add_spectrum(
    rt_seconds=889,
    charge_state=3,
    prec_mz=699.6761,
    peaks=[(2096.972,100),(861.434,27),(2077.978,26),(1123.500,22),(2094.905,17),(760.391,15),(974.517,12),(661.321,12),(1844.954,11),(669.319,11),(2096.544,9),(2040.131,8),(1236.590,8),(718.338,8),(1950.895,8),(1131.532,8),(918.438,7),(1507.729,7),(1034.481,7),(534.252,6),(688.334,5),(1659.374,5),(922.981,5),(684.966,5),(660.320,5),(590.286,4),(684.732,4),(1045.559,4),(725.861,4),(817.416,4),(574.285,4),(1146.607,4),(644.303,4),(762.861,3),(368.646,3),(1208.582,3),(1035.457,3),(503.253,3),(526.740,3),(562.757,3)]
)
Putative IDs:
1) [Carbamidomethyl]-DHSNKPQSTAITVSAGQGNK (confidence 45%)
2) DH[Carbamidomethyl]SNKPQSTAITVSAGQGNK (confidence 15%)
3) DHSNK[Carbamidomethyl]PQSTAITVSAGQGNK (confidence 5%)
Observed mass: 2096.006 Da
Fragment assignments (best match): 503.253 = y5 | 574.285 = y6 | 661.321 = y7 | 760.391 = y8 | 861.434 = y9 | 974.517 = y10 | 1045.559 = y11 | 1146.607 = y12 | 526.740 = b9²⁺ | 1123.500 = b10 | 1236.590 = b11 | 669.319 = b12²⁺ | 1950.895 = b19 | 644.303 = y7-NH3 | 1035.457 = b9-NH3 | 660.320 = b12-H2O²⁺

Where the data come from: Organism(s): Zeuxo ezoensis. The protease here was trypsin. Instrument = timsTOF Pro.